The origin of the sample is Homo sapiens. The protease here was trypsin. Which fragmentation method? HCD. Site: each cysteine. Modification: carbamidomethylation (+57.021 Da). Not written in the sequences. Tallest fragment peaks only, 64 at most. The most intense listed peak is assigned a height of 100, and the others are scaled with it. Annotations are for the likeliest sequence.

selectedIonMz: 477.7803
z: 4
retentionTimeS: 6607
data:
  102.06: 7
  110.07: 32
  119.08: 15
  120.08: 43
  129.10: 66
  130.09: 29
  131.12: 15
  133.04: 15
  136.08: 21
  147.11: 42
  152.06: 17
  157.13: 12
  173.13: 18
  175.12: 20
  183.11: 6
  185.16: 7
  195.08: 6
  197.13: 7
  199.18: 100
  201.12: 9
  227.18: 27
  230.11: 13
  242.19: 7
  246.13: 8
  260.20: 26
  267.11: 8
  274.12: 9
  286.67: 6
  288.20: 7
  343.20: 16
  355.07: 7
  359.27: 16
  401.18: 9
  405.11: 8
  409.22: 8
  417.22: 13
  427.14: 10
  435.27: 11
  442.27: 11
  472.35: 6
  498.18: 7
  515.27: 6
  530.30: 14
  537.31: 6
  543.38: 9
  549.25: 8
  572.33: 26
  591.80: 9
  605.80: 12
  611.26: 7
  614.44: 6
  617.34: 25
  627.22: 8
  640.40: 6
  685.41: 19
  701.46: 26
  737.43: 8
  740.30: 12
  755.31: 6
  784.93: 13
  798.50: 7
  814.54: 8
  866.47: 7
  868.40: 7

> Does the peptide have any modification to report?
None.

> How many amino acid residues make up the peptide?
Its length is 17 residues.

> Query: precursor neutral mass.
Using (m/z − 1.00728) × 4, the mass is 1907.092 Da.

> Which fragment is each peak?
147.11 (y1 +K); 260.20 (y2 +L); 359.27 (y3 +V); 472.35 (y4 +I); 543.38 (y5 +A); 701.46 (y7 +SA); 814.54 (y8 +L); 784.93 (y14 2+); 227.18 (b2 +LL); 129.10 (y1-H2O); 130.09 (y1-NH3); 242.19 (y2-H2O); 199.18 (a2); 230.11 (internal SAA); 343.20 (internal LSAA); 427.14 (internal CEH); 442.27 (internal AEKL); 498.18 (internal CEHA); 102.06 (imm E); 110.07 (imm H); 133.04 (imm C(cam))

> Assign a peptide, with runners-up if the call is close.
LLLCEHAEKLSAAIVLK, probability 99%